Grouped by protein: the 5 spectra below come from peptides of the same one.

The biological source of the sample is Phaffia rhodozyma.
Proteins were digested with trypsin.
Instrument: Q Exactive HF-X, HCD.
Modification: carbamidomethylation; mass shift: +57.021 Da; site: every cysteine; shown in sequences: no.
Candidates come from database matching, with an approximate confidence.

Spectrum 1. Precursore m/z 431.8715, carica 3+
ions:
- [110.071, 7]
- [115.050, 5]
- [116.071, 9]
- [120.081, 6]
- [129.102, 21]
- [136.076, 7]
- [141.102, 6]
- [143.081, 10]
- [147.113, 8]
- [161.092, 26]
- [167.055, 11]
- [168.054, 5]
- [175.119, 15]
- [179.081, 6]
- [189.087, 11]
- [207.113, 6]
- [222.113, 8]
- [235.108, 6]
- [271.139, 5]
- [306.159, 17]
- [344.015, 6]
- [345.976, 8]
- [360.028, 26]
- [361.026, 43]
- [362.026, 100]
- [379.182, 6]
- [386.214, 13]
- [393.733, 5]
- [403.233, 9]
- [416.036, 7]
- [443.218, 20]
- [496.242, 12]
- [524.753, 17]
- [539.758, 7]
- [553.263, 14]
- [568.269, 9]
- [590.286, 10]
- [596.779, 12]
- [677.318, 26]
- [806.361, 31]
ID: TSGK[+114.0429]ESFHMR
Confidence: 99%
Fragment annotation: [(110.071, "immonium H"), (120.081, "immonium F"), (161.092, "a2"), (175.119, "y1"), (189.087, "b2"), (222.113, "y3^2+"), (306.159, "y2"), (443.218, "y3"), (524.753, "y7^2+"), (553.263, "y8^2+"), (590.286, "y4"), (596.779, "y9^2+"), (677.318, "y5"), (806.361, "y6")]

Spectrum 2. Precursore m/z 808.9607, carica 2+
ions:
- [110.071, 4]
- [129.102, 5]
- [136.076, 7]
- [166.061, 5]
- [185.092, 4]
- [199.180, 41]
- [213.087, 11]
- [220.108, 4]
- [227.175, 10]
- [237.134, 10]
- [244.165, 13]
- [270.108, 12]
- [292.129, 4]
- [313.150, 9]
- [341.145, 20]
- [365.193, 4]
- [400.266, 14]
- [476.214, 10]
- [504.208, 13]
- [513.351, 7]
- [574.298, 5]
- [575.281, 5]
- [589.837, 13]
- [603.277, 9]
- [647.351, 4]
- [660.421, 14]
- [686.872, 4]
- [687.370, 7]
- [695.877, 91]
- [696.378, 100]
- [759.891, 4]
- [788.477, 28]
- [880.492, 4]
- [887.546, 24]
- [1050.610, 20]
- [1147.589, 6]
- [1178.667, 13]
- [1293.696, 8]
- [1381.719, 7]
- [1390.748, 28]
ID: LIPDGAYVQFIRPK
Confidence: 99%
Fragment annotation: [(129.102, "y1-H2O"), (136.076, "immonium Y"), (185.092, "int. PD-CO"), (199.180, "a2"), (213.087, "int. PD"), (227.175, "b2"), (244.165, "y2"), (270.108, "int. PDG"), (292.129, "int. GAY"), (341.145, "int. PDGA"), (400.266, "y3"), (504.208, "int. PDGAY"), (513.351, "y4"), (589.837, "y10^2+"), (603.277, "int. PDGAYV"), (647.351, "y11^2+"), (660.421, "y5"), (686.872, "y12-H2O^2+"), (695.877, "y12^2+"), (696.378, "y12^2+ isotope"), (788.477, "y6"), (887.546, "y7"), (1050.610, "y8"), (1178.667, "y10"), (1293.696, "y11"), (1390.748, "y12")]

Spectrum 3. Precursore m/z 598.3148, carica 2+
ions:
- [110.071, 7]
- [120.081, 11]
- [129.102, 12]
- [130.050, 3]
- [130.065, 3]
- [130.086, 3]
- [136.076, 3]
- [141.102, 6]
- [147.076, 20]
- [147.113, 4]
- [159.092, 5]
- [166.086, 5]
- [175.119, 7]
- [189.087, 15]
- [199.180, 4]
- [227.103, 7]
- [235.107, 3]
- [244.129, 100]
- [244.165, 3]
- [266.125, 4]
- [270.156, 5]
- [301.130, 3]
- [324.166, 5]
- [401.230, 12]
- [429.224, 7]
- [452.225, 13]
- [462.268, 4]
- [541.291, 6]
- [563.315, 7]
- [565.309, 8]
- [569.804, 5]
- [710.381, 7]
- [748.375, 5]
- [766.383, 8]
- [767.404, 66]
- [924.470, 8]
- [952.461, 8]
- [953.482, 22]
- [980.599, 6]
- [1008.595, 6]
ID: K[+114.0429]WGFTSVTR
Confidence: 99%
Fragment annotation: [(120.081, "immonium F"), (159.092, "immonium W"), (175.119, "y1"), (401.230, "a2"), (429.224, "b2"), (452.225, "b7-NH3^2+"), (462.268, "y4"), (563.315, "y5"), (710.381, "y6"), (767.404, "y7"), (953.482, "y8")]

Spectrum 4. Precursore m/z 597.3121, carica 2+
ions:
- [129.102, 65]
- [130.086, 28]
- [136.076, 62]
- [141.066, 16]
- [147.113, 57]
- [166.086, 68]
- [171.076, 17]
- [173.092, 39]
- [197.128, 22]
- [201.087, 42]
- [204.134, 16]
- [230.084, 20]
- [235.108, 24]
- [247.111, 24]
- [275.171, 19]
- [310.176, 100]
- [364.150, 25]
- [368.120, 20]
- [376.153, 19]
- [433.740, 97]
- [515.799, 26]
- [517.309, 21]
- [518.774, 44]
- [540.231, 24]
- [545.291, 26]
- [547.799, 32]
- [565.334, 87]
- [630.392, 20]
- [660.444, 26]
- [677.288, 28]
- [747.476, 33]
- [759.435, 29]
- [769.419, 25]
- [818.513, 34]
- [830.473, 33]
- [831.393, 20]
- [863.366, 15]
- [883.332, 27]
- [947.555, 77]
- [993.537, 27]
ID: AEYAELK[+114.0429]AGK
Confidence: 99%
Fragment annotation: [(129.102, "y1-H2O"), (130.086, "y1-NH3"), (136.076, "immonium Y"), (147.113, "y1"), (173.092, "a2"), (201.087, "b2"), (204.134, "y2"), (275.171, "y3"), (364.150, "b3"), (517.309, "y4"), (630.392, "y5"), (759.435, "y6"), (830.473, "y7"), (993.537, "y8")]
Further peaks fit a co-eluting peptide: GGAGSWHDDYK/2 at m/z 596.76, with y2 310.176, y4 540.231, y5 677.288, y6 863.366, b9 883.332

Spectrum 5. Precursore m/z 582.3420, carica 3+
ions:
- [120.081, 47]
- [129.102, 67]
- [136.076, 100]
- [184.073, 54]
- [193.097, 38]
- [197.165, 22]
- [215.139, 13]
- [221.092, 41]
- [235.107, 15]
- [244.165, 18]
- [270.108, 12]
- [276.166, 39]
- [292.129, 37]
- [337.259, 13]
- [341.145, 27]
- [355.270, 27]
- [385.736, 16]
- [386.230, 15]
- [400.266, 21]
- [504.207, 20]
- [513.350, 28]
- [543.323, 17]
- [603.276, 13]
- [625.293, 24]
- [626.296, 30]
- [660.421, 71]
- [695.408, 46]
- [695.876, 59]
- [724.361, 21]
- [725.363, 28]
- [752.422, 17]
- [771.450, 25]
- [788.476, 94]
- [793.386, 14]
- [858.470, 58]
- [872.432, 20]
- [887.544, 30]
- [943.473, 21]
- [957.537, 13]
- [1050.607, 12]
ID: KLIPDGAYVQFIRPK
Confidence: 99%
Fragment annotation: [(120.081, "immonium F"), (129.102, "y1-H2O"), (136.076, "immonium Y"), (235.107, "int. AY"), (244.165, "y2"), (270.108, "int. PDG"), (292.129, "int. GAY"), (337.259, "b3-H2O"), (341.145, "int. PDGA"), (355.270, "b3"), (386.230, "y6-NH3^2+"), (400.266, "y3"), (504.207, "int. PDGAY"), (513.350, "y4"), (603.276, "int. PDGAYV"), (660.421, "y5"), (695.408, "b7"), (695.876, "y12^2+"), (752.422, "y13^2+"), (771.450, "y6-NH3"), (788.476, "y6"), (858.470, "b8"), (887.544, "y7"), (957.537, "b9"), (1050.607, "y8")]

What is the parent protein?
60s ribosomal protein l10 (A0A0F7SYR7).

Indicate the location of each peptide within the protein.
TSGKESFHMR (79-88), KWGFTSVTR (170-178), AEYAELKAGK (179-188), KLIPDGAYVQFIRPK (189-203), LIPDGAYVQFIRPK (190-203).

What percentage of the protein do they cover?
Residue count: 44 covered of 216 total (20%).